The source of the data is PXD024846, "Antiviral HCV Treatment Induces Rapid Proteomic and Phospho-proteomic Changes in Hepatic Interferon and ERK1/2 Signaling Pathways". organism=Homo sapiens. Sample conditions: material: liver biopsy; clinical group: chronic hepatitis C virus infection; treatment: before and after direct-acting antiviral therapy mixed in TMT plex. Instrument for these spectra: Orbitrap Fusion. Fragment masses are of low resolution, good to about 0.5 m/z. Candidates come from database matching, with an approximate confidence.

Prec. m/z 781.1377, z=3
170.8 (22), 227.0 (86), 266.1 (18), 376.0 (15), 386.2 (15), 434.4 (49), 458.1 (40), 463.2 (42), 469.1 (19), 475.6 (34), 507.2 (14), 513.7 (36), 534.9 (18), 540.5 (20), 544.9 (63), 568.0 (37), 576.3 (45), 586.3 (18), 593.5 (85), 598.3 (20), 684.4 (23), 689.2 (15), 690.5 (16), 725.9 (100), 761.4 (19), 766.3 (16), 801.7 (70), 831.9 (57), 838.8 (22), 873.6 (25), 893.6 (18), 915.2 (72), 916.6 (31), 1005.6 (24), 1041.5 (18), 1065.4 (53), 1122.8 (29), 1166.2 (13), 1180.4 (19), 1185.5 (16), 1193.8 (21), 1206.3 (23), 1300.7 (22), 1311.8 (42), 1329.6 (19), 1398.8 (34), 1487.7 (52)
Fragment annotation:
ion	m/z
y1	376.0
y2	463.2
y3	576.3
y4	689.2
y6	915.2
y6^2+	458.1
y11^2+	725.9
y13^2+	838.8
b1	386.2
b8	1185.5
b8^2+	593.5
b4-H2O	761.4
Sequences that fit: {"(+229.16)-RLS(+79.97)IIPPVIQPEIISK(+229.16)": 0.95}
Mods: a TMT 6/10/11-plex tag on the N-terminus, phosphorylation on S3 and a TMT 6/10/11-plex tag on K16; Molecular formula: C100[13C]8H188N23[15N]2O29P; Calculated monoisotopic mass: 2340.3952 Da; Matched intensity: 31%; Bond coverage: 9 of 15; From protein: Acrosomal protein KIAA1210 (KIAA1210, Q9ULL0); Position in protein: 312-327; Neutral mass: 2340.391 Da